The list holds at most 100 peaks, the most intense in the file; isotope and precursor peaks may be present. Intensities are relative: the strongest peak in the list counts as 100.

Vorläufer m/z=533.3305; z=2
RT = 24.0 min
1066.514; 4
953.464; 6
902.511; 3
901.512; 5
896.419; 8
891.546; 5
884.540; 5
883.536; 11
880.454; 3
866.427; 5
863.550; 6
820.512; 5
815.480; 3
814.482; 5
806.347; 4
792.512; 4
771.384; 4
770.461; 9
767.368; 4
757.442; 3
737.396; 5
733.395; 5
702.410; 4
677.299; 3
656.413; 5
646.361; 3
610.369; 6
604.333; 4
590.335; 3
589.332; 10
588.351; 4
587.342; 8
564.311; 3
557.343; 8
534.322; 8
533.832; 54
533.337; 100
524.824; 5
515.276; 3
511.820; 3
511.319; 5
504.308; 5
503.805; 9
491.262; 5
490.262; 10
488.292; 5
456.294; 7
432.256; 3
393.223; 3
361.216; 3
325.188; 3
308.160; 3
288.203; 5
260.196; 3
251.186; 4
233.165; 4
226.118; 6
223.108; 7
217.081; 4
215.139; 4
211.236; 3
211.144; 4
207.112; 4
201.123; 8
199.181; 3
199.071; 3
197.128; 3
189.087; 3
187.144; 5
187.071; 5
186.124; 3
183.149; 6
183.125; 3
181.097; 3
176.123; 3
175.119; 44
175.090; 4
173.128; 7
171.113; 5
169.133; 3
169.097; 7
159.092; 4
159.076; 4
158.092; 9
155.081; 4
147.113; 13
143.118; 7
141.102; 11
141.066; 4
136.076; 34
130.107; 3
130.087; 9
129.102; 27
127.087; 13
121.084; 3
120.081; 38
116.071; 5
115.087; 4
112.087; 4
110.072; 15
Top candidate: [+26.0157]-RLNVTPLAR
Match confidence: good
Close rivals: none found
Modifications: an acetaldehyde adduct on the N-terminus | Mass error: +0.9 ppm | Matched intensity: 18% | Bond coverage: 7 of 8 | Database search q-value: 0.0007 | Protein match: Acetyl-CoA acetyltransferase, mitochondrial (ACAT1, P24752) | Position in protein: 303-311 | Species: Homo sapiens
Peak identities:
112.087,Imm-R-NH3
158.092,y1-NH3
175.119,y1
176.123,y1 M+1
183.125,b1
393.223,b3-NH3
456.294,y4
524.824,parent-NH3++
557.343,y5
610.369,b5
656.413,y6
770.461,y7
792.512,a7
820.512,b7
863.550,a8
883.536,y8
884.540,y8 M+1
891.546,b8

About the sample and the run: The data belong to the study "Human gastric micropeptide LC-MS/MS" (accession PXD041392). Organism(s): Homo sapiens. Sample details: extract: 3-10 kDa ultrafiltration fraction. Enzyme: trypsin. Mass spectrometer Orbitrap Fusion Lumos, fragmentation HCD.